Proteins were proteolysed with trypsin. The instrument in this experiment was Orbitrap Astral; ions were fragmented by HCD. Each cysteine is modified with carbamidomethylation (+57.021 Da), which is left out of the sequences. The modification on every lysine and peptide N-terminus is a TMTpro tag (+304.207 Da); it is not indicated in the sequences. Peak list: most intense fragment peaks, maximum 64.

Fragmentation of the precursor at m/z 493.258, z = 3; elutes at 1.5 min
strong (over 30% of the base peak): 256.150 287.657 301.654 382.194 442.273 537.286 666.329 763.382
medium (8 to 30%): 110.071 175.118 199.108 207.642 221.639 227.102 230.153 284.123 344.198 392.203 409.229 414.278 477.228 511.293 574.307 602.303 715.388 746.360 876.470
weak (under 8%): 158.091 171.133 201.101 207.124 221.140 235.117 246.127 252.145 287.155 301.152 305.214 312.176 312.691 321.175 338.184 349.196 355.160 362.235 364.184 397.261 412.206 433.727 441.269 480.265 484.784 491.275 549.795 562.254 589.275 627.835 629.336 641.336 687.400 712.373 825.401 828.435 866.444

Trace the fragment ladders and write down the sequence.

The precursor sits at m/z 493.258 with charge 3+, so the neutral mass is 1476.752 Da.

y series | from C-terminus | start H2O + H+ (19.018):
y1 175.118: +156.100 = R
y2 312.176: +137.058 = H
y3 409.229: +97.053 = P
y4 480.265: +71.036 = A
y5 537.286: +57.021 = G
y6 666.329: +129.043 = E
y7 763.382: +97.053 = P
y8 876.470: +113.088 = L/I
From the final y ion to the whole peptide (MH+): 601.29 = a gap that fits C(+57.02) + H, after taking off the terminal +304.21 (order open)

b ions read from the N-terminal end; the starting point is a proton (1.007):
b1 442.273: +441.266 = H with the terminal +304.21
b2 602.303: +160.030 = C(+57.02)
b3 715.388: +113.085 = L/I

matched_peptide = HCLPEGAPHR; calculated_mass = 1476.758 Da. The masses do not tell L from I, so that choice is not read from the ladders.

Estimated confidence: confident, 99%
Fragment assignments:
y7 763.382
b1 442.273
b2++ 301.654
y5 537.286
y6 666.329
y7++ 382.194
y1 175.118
b2 602.303
immonium H 110.071
a1 414.278
a2 574.307
b3 715.388
b1++ 221.639
y3 409.229
y3-NH3 392.203
y7-NH3 746.360
int(PE-CO) 199.108
int(PE) 227.102
int(PEG) 284.123
y8 876.470
b3-H2O++ 349.196
tag ion 305.214
a3 687.400
int(PH) 235.117
y4 480.265
int(PEGA) 355.160
y1-NH3 158.091
int(PH-CO) 207.124
y2 312.176
int(PEGAPH) 589.275